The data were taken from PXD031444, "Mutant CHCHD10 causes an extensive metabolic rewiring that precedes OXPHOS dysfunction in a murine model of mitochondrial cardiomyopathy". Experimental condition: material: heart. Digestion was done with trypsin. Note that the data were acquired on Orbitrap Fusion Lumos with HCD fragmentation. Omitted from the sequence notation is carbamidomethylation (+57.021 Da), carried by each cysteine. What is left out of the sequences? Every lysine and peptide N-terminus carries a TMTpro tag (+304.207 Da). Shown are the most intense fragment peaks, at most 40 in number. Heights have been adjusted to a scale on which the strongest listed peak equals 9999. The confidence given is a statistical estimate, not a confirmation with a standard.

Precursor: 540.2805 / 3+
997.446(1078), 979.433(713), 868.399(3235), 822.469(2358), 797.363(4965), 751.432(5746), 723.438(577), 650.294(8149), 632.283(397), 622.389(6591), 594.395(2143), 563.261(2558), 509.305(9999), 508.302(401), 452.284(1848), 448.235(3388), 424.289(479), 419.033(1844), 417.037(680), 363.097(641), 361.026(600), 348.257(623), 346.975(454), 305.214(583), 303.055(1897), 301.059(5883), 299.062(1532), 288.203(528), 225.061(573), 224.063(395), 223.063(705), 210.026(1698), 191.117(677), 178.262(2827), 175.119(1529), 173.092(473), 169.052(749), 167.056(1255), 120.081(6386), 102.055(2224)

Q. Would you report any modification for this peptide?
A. Nope.

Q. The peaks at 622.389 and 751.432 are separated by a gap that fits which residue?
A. With a residue mass of 129.043, glutamate (E) matches the gap of 129.043.

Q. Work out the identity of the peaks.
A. y1 +R (175.119); y2 +L (288.203); y3 +C (448.235); y4 +D (563.261); y5 +S (650.294); y6 +F (797.363); y7 +A (868.399); y8 +E (997.446); b1 +F (452.284); b2 +G (509.305); b3 +I (622.389); b4 +E (751.432); b5 +A (822.469); y5-H2O (632.283); y8-H2O (979.433); a1 (424.289); a3 (594.395); a4 (723.438); SDC internal (363.097); imm. E (102.055); imm. F (120.081); cleaved tag (305.214)

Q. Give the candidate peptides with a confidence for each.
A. FGIEAFSDCLR
Match probability: 0.99